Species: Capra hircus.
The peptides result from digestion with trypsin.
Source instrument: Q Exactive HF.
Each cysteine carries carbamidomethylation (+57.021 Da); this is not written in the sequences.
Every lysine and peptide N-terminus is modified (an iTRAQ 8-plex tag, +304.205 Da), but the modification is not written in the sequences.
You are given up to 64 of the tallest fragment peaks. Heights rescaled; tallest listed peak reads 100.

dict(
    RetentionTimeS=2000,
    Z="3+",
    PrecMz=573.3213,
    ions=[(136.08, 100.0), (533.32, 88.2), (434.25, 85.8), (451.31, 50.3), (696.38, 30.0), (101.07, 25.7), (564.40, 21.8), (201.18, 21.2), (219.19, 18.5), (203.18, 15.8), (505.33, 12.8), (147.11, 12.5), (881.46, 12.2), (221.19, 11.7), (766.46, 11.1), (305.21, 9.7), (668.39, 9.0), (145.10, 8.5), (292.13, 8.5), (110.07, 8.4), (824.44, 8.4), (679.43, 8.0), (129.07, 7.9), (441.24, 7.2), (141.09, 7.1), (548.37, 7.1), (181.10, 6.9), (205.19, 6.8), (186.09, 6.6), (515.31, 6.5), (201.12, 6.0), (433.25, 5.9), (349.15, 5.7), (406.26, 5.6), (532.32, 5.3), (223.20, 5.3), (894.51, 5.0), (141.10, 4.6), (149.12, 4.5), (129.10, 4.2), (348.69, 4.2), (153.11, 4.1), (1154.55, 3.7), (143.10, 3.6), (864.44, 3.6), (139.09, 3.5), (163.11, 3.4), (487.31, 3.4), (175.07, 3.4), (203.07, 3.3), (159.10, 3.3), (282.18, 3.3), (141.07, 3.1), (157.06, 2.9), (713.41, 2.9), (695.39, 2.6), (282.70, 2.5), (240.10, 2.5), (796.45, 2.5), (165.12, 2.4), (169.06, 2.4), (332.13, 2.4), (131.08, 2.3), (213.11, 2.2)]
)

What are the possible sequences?
EVYQGASDLK 99%

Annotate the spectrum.
imm Q at 101.07, internal-GA at 129.07, imm Y at 136.08, internal-SD-CO at 175.07, internal-QG at 186.09, internal-SD at 203.07, y2++ at 282.70, internal-YQ at 292.13, whole tag at 305.21, internal-YQG at 349.15, a1+ at 406.26, b1+ at 434.25, y1+ at 451.31, a2+ at 505.33, b2-H2O+ at 515.31, b2+ at 533.32, y2+ at 564.40, a3+ at 668.39, y3+ at 679.43, b3+ at 696.38, y4+ at 766.46, b4+ at 824.44, b5-NH3+ at 864.44, b5+ at 881.46, y6+ at 894.51, b8+ at 1154.55

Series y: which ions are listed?
y1, y2, y3, y4 and y6.

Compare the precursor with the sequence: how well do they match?
The mass error is -5.1 ppm, as the calculated m/z is 573.3242.

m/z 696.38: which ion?
m/z: 696.38 | Ion: b3+ | Description: the first 3 residues (EVY), charge 1+

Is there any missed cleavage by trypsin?
No, none.